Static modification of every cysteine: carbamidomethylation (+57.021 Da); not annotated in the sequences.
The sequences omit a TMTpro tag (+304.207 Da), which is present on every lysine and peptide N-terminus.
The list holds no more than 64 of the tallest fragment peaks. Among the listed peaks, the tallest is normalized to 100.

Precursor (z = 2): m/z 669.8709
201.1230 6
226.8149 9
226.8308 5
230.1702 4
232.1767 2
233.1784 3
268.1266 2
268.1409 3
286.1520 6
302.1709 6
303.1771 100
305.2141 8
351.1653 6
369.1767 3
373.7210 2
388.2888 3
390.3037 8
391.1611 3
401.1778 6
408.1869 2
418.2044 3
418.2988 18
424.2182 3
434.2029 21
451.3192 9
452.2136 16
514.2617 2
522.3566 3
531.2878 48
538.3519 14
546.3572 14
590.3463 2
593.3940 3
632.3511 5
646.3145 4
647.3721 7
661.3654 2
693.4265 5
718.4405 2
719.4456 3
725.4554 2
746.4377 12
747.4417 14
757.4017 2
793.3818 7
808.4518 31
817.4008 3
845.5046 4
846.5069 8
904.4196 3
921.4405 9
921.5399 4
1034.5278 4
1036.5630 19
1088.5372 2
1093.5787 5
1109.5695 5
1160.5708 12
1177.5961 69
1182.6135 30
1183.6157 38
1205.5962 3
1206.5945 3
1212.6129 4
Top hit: LQFDIDGAR (99%)
Chemical formula: C53[13C]7H96N14[15N]2O18 | Calculated monoisotopic mass: 1337.7264 Da | Bond coverage: 7 of 8 | Source protein: Uncharacterized protein (Bd0622, Q6MQ61) | Residues: 36-44 | Protein's organism: Bdellovibrio bacteriovorus | Measured neutral mass: 1337.727 Da | Residues the ladder does not order: A8-R9
Assignments:
201.1230 6 none
226.8149 9 none
226.8308 5 none
230.1702 4 none
232.1767 2 none
233.1784 3 none
268.1266 2 none
268.1409 3 none
286.1520 6 y3-NH3
302.1709 6 none
303.1771 100 y3
305.2141 8 cleaved tag
351.1653 6 none
369.1767 3 none
373.7210 2 none
388.2888 3 none
390.3037 8 a1
391.1611 3 QFD internal
401.1778 6 y4-NH3
408.1869 2 none
418.2044 3 y4
418.2988 18 b1
424.2182 3 none
434.2029 21 none
451.3192 9 none
452.2136 16 none
514.2617 2 y5-NH3
522.3566 3 none
531.2878 48 y5
538.3519 14 none
546.3572 14 b2
590.3463 2 none
593.3940 3 none
632.3511 5 none
646.3145 4 y6
647.3721 7 none
661.3654 2 none
693.4265 5 b3
718.4405 2 none
719.4456 3 none
725.4554 2 none
746.4377 12 none
747.4417 14 none
757.4017 2 none
793.3818 7 y7
808.4518 31 b4
817.4008 3 none
845.5046 4 none
846.5069 8 none
904.4196 3 y8-NH3
921.4405 9 y8
921.5399 4 b5
1034.5278 4 none
1036.5630 19 b6
1088.5372 2 none
1093.5787 5 b7
1109.5695 5 none
1160.5708 12 none
1177.5961 69 none
1182.6135 30 none
1183.6157 38 none
1205.5962 3 none
1206.5945 3 none
1212.6129 4 none
Probably mixed in: GLDGVVMDTSSVSK, charge 3, m/z 668.37; its peaks: y1 at 451.3192, y2 at 538.3519, b3 at 590.3463, b4 at 647.3721, b5 at 746.4377, b6 at 845.5046

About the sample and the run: In terms of species, the sample is from Bdellovibrio bacteriovorus HD100. Recorded for this sample: strain: HD100 and K-12 MG1655; material: cell pellet; genotype: wild type; medium: Ca/HEPES buffer. Protease: trypsin. Mass spectrometer: Orbitrap Fusion Lumos.